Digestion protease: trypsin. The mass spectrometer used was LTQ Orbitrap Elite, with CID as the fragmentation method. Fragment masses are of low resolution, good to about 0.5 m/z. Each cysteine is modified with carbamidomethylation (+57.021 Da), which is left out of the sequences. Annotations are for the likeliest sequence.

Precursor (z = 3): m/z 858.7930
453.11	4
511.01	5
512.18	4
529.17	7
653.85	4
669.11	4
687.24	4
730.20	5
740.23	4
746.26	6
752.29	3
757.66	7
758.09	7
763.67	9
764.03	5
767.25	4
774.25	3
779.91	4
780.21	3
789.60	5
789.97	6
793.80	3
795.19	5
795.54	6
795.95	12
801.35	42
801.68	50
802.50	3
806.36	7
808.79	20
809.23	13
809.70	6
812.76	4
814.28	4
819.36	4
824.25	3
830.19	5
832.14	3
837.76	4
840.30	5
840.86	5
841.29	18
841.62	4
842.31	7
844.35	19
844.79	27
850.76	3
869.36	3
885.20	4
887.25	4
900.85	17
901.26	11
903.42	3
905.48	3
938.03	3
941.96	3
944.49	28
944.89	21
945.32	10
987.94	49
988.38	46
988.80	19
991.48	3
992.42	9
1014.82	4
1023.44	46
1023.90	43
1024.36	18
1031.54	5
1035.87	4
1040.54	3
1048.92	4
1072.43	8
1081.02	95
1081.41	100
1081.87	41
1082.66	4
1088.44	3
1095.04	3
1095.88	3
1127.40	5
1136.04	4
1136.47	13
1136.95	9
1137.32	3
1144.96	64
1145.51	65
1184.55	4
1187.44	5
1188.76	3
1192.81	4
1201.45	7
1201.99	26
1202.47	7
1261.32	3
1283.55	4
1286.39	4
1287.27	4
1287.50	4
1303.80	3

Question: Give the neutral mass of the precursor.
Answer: 2573.357 Da, which is the difference m/z − 1.00728 multiplied by 3.

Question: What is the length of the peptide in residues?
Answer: Number of residues: 25.

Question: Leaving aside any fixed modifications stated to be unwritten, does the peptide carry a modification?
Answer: Yes. Modification(s): oxidation on M19.

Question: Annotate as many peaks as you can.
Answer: 529.17 = b5+; 687.24 = b7+; 801.68 = y23+++; 808.79 = y15++; 844.79 = y16++; 900.85 = y17++; 903.42 = y8+; 944.49 = y18++; 987.94 = y19++; 1023.44 = y20++; 1081.41 = y21++; 1145.51 = y22++; 1201.99 = y23++

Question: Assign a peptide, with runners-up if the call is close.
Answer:
1) TALQDASSIAGLLVTTEAM[Oxidation]IAEKPK	firm, 99%